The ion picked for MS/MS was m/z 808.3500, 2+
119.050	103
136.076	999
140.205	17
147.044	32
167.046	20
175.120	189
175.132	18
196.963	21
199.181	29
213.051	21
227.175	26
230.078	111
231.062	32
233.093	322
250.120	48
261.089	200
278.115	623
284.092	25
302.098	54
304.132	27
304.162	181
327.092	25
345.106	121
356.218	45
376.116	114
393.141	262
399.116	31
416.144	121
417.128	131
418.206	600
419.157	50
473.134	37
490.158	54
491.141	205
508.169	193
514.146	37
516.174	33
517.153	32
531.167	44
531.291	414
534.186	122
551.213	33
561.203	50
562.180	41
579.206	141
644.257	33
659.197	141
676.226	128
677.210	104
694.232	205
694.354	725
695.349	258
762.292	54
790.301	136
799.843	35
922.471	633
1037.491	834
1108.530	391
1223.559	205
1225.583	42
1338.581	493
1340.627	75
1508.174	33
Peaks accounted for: 175.120 = y1, 304.162 = y2, 418.206 = y3, 531.291 = y4, 694.354 = y5, 922.471 = y7, 1037.491 = y8, 1108.530 = y9, 1223.559 = y10, 1338.581 = y11, 278.115 = b2, 393.141 = b3, 508.169 = b4, 579.206 = b5, 694.232 = b6, 261.089 = b2-NH3, 376.116 = b3-NH3, 490.158 = b4-H2O, 491.141 = b4-NH3, 562.180 = b5-NH3, 676.226 = b6-H2O, 677.210 = b6-NH3, 250.120 = a2, 551.213 = a5, 799.843 = precursor-NH3++, 230.078 = ND internal, 231.062 = DD internal, 302.098 = DDA internal, 345.106 = NDD internal, 416.144 = NDDA internal, 417.128 = DDAD internal, 136.076 = Imm-Y
Possible identities:
1) YNDDADIDYINER, very high
Molecular formula: C68H98N18O28
Precursor error: +3.5 ppm
Bonds covered: 10 of 12
Source protein: Pre-mRNA-splicing factor SYF2 (SYF2, O95926)
Taxon: Homo sapiens
Residues whose order the peaks leave open: Y1-N2, I7-D8

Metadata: Taxonomy: Homo sapiens. Fragmented by HCD.